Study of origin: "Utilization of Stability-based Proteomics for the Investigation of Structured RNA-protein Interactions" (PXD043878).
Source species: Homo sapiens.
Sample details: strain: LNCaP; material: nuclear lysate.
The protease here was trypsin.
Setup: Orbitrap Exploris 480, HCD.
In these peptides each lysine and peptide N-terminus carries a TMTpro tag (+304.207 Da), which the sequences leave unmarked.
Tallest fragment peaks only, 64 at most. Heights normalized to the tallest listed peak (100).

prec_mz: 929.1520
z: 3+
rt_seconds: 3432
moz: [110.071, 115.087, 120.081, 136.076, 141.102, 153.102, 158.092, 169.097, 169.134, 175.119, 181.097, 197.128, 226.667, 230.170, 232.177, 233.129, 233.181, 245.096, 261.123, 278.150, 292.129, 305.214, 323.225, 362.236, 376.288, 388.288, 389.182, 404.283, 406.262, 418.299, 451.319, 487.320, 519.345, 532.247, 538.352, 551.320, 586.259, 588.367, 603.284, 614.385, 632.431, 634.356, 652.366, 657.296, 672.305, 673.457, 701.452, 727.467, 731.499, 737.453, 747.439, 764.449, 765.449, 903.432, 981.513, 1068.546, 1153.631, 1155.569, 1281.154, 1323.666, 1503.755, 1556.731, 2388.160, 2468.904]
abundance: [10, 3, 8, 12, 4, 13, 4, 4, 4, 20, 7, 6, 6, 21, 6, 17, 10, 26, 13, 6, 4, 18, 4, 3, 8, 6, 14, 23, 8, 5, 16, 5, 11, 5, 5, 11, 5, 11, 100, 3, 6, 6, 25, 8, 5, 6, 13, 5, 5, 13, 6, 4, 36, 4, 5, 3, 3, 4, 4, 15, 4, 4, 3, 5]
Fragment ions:
mz,ion
305.214,cleaved tag
451.319,y1
136.076,Imm-Y
519.345,b2
406.262,b1
632.431,b3
731.499,b4
Candidate: TLLVYDMNLREM[Oxidation]ENYEK
Estimated probability: 0.65
Other candidates: TLLVYDM[Oxidation]NLREMENYEK (confidence 0.25)
The fragments leave the site open.
From protein: THO complex subunit 7 (THOC7, Q6I9Y2); Protein positions: 67-83; Species: Homo sapiens; Neutral mass: 2784.434 Da